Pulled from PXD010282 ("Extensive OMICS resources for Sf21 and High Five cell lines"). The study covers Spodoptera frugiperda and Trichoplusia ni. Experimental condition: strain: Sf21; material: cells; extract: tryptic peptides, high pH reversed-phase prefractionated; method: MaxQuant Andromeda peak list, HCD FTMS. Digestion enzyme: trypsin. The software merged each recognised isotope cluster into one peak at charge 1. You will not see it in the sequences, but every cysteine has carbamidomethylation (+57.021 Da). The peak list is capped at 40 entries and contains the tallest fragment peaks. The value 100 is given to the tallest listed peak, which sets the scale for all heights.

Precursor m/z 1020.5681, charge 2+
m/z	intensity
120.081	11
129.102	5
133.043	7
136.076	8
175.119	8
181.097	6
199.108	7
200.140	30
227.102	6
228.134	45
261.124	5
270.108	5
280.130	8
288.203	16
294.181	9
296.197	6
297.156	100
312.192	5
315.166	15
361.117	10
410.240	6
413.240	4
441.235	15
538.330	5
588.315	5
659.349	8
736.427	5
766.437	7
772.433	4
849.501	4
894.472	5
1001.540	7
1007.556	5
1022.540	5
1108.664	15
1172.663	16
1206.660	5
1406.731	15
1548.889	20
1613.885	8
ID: NLSIPTLEPVVLELDLM(ox)K
ID confidence: possible
Not ruled out: TPIEAFIVNQYLGYRKK, unlikely
Different peptides fit this precursor.
Measured neutral mass: 2039.122 Da
Assignments (first sequence):
129.102 → y1-18
181.097 → internal PT-18
199.108 → internal PT
200.140 → a2
227.102 → internal EP
228.134 → b2
294.181 → internal IPT-18
296.197 → internal PVV
297.156 → b3-18
312.192 → internal IPT
315.166 → b3
410.240 → b4-18
441.235 → internal PTLE
1108.664 → y10-64
1172.663 → y10
1548.889 → y14-64